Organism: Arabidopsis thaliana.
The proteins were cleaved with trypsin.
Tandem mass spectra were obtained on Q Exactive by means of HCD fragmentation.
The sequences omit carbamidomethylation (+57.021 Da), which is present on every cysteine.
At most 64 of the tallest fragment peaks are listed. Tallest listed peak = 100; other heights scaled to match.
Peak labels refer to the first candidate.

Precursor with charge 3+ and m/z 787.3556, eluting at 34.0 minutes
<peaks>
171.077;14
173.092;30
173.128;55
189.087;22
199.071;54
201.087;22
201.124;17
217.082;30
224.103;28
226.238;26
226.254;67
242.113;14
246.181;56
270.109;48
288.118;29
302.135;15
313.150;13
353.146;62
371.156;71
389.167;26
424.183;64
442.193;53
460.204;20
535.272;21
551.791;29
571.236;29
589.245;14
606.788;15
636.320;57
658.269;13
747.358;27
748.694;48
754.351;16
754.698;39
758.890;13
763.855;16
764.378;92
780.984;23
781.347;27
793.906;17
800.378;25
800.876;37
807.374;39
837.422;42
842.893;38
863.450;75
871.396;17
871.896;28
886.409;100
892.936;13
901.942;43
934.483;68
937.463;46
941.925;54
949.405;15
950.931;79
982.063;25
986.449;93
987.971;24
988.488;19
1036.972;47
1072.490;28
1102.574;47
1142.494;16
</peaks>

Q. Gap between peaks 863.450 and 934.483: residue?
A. Taking the difference yields 71.033, in agreement with alanine (A), residue mass 71.037.

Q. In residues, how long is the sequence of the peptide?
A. 23 amino acid residues.

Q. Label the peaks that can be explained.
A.
ion	m/z
y2	246.18
y5	535.27
y6	636.32
y7	764.38
y8	863.45
y9	934.48
y11	1102.57
y11++	551.79
y14++	763.86
y15++	807.37
y16++	842.89
y17++	886.41
y18++	950.93
y19++	986.45
y20++	1036.97
y21++	1072.49
b2	217.08
b3	288.12
b4	389.17
b5	460.20
b6	589.25
y7-NH3	747.36
y10-NH3	988.49
y16-H3PO4++	793.91
y17-H3PO4++	837.42
y18-H3PO4++	901.94
y18-H2O++	941.93
y19-H3PO4++	937.46
b2-H2O	199.07
b3-H2O	270.11
b4-H2O	371.16
b5-H2O	442.19
b6-H2O	571.24
b7-H2O	658.27
a2	189.09
prec-H3PO4+++	754.70
prec-H2O+++	781.35
internal AT	173.09
internal AE	201.09
internal TAE	302.14

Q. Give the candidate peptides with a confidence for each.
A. ESATAESASKES(+79.97)PAAVQTSSDVK, 90%; alternatively ESATAESAS(+79.97)KESPAAVQTSSDVK, 5%
The doubt is over which residue is modified.

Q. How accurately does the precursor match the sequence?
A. The error is +0.9 ppm, given a calculated m/z of 787.3549.